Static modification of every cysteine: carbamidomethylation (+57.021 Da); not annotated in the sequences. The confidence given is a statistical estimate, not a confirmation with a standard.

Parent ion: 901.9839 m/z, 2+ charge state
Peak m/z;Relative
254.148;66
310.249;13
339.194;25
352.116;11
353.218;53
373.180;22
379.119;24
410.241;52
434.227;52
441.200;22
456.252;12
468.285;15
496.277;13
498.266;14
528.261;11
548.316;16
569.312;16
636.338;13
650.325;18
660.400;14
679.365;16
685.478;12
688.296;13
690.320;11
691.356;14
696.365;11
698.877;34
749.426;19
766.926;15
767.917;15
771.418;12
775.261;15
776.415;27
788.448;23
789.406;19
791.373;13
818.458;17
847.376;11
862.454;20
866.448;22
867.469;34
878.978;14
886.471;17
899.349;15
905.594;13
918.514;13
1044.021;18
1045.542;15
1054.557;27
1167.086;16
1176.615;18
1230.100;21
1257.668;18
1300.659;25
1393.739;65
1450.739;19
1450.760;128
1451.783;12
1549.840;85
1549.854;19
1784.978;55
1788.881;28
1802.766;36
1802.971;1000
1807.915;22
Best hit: [+26.0157]-AGVVGPELHEQLLSAEK
Reliability: strong
Mods: an acetaldehyde adduct on the N-terminus
Mass error: -2.3 ppm
Bond coverage: 9 of 16
Order taken from the database: A1-V3, P6-E7, S14-K17
Ion assignments:
* 434.23 = y4
* 660.40 = y6
* 788.45 = y7
* 1054.56 = y9
* 1393.74 = y12
* 1450.76 = y13
* 1549.84 = y14
* 254.15 = b3
* 353.22 = b4
* 410.24 = b5
* 636.34 = b7
* 749.43 = b8
* 886.47 = b9
* 771.42 = y7-NH3
* 1802.97 = p

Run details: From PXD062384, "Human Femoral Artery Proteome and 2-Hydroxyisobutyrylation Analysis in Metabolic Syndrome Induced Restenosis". The sample was sourced from Homo sapiens. Protease used: trypsin. Instrument used: timsTOF Pro. Processing: isotope clusters collapsed and converted to charge 1; other peaks left as measured.